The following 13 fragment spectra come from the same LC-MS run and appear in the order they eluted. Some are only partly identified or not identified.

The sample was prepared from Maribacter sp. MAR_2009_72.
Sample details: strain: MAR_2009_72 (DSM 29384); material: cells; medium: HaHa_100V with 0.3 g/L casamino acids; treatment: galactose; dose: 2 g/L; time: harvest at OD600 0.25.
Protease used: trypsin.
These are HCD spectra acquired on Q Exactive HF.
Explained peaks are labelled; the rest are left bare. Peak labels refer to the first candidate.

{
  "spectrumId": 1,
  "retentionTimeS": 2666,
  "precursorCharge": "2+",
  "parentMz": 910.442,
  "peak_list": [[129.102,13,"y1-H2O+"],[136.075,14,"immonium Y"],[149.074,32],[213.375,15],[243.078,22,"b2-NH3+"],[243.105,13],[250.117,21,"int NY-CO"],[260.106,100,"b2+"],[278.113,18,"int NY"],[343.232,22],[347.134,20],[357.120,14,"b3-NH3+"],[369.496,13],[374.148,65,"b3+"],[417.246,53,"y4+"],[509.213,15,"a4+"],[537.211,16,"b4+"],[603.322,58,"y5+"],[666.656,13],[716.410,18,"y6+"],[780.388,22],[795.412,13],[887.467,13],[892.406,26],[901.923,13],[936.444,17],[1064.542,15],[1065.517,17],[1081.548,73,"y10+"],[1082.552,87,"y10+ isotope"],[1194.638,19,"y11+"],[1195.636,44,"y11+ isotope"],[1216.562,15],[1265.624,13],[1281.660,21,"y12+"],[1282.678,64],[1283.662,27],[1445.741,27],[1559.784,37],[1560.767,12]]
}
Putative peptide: MQNYSLGGNHLWGNVK isolated at M+2 (0.99)

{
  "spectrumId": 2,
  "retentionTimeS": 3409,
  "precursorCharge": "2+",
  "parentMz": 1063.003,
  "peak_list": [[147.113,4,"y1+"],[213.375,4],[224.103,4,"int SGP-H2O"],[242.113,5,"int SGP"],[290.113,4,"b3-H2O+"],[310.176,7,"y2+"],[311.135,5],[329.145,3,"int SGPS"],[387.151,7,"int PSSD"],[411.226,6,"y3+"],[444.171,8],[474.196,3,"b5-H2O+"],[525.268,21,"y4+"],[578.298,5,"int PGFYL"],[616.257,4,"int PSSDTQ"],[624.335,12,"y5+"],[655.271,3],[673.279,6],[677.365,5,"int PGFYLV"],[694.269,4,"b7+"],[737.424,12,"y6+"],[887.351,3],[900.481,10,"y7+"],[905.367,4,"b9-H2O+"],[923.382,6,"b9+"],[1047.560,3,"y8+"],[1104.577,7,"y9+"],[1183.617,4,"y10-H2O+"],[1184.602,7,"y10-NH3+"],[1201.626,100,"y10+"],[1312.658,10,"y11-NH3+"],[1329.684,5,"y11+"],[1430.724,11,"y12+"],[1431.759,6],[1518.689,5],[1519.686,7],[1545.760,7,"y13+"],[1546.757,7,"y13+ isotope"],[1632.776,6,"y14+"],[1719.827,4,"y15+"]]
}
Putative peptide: YSGPSSDTQPGFYLVNTYK isolated at M+1 (0.99)

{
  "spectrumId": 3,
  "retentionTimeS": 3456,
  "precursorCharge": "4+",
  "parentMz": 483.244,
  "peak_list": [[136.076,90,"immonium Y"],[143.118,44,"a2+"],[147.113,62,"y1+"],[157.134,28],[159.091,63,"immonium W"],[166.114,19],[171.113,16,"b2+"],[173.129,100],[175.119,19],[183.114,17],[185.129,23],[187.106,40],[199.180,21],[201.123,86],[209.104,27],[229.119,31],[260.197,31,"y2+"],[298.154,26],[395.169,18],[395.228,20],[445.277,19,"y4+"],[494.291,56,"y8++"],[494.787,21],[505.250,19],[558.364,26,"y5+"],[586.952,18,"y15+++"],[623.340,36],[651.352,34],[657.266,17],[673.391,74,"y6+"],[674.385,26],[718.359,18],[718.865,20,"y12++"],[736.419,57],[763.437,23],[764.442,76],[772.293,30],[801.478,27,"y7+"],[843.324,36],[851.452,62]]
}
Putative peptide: VANAHGYDNWKDIANIK isolated at M+1 (0.70) or VAN(deam)AHGYDNWKDIANIK (0.25)
Deamidation and a 13C precursor both add about 1 Da.

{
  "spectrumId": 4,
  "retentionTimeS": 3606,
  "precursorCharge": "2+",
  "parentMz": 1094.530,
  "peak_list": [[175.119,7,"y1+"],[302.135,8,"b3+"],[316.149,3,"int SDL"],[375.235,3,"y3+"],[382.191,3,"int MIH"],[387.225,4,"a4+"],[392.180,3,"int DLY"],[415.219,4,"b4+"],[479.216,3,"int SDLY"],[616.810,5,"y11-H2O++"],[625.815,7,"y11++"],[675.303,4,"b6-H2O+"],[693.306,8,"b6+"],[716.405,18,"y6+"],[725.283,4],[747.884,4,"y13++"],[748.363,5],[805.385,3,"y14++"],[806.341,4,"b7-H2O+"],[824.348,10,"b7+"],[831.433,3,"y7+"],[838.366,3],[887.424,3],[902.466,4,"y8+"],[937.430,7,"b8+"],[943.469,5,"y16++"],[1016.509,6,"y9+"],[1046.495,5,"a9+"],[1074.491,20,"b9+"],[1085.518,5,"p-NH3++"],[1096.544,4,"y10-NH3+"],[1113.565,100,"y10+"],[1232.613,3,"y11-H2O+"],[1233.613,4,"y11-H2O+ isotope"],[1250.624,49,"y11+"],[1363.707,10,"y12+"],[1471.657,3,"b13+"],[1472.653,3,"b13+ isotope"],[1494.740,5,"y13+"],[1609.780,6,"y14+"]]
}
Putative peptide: VSDLYDMIHPNADNNLTVR isolated at M+1 (0.99)

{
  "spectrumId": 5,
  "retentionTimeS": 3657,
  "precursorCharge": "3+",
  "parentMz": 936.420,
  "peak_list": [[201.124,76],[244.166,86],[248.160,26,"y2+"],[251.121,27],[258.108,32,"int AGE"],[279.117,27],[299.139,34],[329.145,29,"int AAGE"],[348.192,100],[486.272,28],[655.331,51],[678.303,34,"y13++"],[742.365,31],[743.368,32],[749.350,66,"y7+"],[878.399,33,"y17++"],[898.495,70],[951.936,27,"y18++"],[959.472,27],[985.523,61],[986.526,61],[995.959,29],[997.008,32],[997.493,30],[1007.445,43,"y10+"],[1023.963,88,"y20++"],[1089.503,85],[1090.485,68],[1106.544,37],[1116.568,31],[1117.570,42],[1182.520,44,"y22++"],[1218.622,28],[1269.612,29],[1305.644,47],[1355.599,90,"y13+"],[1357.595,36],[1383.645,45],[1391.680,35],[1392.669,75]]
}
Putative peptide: LAAGEWMGSFGLTEPNHGSNPSGMETK isolated at M+2 (0.90)

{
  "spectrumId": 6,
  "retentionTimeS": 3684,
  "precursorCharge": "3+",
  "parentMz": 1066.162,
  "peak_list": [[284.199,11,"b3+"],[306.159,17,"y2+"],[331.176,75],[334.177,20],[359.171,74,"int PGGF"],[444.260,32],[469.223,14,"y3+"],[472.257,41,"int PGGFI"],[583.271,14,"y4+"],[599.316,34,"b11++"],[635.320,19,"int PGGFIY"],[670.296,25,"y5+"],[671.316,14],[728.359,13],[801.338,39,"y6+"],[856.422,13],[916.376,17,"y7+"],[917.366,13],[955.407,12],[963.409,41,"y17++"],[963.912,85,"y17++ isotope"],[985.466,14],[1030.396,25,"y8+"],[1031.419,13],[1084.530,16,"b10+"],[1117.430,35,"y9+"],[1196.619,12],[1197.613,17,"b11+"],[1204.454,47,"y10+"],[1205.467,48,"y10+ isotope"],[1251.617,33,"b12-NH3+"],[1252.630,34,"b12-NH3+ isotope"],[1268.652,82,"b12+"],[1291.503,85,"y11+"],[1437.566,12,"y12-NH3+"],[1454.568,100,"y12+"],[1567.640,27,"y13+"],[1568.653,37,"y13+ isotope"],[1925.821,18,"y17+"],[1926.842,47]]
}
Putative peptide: VAIEQEKGDNLAPGGFIYSSSNDMSNYMR isolated at M+3 (0.99)

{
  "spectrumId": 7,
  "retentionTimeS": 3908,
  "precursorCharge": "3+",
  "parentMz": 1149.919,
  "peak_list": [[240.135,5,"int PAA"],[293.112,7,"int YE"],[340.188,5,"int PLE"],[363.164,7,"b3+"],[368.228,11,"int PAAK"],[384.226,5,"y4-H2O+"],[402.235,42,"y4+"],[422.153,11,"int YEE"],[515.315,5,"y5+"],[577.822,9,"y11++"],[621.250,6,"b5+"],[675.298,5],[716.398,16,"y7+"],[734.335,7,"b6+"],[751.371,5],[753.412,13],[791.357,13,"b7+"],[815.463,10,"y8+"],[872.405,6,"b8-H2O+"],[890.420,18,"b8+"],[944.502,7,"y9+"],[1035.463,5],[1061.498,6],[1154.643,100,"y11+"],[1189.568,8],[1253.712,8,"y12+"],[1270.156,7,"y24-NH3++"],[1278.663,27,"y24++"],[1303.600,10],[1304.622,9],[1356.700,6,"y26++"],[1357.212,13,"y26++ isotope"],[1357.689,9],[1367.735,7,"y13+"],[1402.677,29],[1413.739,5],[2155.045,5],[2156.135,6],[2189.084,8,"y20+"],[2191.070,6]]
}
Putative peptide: AQYEELGVPAAKPNGDYFQNVPLEVSNLPTGK isolated at M+2 (0.90)

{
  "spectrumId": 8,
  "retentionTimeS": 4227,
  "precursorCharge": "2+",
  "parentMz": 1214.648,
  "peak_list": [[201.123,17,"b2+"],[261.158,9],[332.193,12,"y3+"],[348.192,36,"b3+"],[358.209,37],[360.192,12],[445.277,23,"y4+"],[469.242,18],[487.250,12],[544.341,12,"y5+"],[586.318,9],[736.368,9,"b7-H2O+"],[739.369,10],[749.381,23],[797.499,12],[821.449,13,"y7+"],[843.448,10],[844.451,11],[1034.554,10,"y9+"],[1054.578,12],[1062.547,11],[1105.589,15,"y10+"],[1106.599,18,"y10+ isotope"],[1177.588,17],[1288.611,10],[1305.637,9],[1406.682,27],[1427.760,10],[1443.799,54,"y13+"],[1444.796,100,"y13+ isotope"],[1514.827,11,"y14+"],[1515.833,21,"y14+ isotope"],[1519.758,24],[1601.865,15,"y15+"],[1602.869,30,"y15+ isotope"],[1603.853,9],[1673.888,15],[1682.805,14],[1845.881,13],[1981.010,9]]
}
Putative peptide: SIFVSGYASAPLQANVNYVLQGK isolated at M+2 (0.90) or SIFVSGYASAPLQ(deam)ANVNYVLQGK isolated at M+1 (0.10)
Deamidation and a 13C precursor both add about 1 Da.

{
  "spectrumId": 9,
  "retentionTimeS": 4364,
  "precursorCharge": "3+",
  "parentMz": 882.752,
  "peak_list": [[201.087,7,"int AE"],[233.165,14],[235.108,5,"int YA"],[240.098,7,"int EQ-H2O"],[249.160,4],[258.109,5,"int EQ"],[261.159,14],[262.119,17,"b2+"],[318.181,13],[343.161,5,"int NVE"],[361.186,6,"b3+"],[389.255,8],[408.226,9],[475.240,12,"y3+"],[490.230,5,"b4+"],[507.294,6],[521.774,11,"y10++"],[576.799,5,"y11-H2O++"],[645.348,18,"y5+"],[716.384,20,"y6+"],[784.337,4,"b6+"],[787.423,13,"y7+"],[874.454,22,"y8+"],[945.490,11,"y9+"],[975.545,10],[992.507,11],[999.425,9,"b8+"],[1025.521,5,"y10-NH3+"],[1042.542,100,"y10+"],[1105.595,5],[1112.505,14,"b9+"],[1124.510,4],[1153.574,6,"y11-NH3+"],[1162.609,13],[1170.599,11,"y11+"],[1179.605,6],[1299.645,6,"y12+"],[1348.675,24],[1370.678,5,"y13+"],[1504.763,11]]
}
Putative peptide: FNVEYMSQIYAEQPASAAGIWNR isolated at M+1 (0.99)

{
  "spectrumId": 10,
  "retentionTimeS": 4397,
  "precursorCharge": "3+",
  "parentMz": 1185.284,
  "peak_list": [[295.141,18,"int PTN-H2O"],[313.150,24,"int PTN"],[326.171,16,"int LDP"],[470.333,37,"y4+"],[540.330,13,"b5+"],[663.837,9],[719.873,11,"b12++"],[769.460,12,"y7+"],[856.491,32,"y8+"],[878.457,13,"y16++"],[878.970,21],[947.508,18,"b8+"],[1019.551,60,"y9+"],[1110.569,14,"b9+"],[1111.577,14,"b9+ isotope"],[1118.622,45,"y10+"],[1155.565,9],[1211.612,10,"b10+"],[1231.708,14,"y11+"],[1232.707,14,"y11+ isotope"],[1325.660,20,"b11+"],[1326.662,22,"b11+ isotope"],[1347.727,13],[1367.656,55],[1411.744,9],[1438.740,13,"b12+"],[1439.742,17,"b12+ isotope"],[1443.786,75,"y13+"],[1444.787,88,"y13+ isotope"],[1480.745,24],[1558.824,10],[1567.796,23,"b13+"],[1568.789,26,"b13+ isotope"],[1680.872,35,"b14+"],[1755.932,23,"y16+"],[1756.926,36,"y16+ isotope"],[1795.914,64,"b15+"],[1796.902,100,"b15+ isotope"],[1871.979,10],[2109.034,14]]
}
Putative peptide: GLVNRPFYYTNIELDPTNPDIVYSNANPLLK isolated at M+3 (0.75) or GLVNRPFYYTNIELDPTN(deam)PDIVYSNANPLLK isolated at M+2 (0.25)
Deamidation and a 13C precursor both add about 1 Da.

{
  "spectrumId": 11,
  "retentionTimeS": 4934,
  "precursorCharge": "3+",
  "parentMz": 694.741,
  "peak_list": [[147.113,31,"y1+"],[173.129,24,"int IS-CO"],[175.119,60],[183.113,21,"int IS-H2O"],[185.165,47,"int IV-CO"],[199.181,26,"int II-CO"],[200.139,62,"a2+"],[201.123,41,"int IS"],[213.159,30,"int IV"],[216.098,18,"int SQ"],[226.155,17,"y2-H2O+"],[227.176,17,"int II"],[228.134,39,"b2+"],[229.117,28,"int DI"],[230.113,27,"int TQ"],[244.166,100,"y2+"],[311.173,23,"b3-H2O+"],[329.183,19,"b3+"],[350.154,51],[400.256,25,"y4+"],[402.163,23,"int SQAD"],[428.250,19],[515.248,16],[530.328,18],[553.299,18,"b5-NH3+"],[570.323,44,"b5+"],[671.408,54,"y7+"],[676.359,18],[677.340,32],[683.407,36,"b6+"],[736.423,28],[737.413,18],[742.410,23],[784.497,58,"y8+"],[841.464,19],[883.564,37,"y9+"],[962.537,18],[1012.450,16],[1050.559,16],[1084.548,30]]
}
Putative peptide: NITQIISQADIVISALGVPK isolated at M+2 (0.99)

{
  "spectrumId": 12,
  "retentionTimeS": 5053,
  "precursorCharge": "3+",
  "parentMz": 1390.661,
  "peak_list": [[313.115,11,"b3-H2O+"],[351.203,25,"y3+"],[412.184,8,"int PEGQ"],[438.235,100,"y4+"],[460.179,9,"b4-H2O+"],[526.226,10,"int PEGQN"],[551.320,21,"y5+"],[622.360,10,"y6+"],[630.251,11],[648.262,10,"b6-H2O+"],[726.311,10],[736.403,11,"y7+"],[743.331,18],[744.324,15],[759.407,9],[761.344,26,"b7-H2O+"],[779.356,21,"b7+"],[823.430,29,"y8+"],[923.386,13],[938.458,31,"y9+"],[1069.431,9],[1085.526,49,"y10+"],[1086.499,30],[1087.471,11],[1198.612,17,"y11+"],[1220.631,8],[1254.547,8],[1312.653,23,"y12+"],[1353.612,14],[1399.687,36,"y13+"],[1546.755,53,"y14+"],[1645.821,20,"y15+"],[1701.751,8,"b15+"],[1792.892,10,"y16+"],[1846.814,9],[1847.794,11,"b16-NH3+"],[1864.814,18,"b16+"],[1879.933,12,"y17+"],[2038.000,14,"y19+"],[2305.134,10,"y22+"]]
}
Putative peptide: NDTFSTLPEGQNSFYYPAVSASFVFSNLFDSNAISFGK isolated at M+1 (0.98)

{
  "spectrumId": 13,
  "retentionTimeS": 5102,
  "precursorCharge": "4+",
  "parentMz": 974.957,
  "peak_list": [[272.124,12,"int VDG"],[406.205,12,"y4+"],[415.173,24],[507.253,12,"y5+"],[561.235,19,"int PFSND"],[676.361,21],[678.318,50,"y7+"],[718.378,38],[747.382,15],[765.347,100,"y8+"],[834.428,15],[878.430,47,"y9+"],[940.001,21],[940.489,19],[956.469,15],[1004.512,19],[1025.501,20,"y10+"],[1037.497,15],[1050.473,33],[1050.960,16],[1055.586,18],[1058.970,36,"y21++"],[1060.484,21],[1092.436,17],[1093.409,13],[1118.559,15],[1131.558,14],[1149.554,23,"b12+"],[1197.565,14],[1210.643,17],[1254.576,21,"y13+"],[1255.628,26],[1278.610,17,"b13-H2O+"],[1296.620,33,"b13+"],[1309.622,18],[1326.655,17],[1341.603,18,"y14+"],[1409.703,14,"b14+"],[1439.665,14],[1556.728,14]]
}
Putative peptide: GLSSFSGSNQALFIVDGVPFSNDTNSGGDFLSGNTGSSR isolated at M+1 (0.90)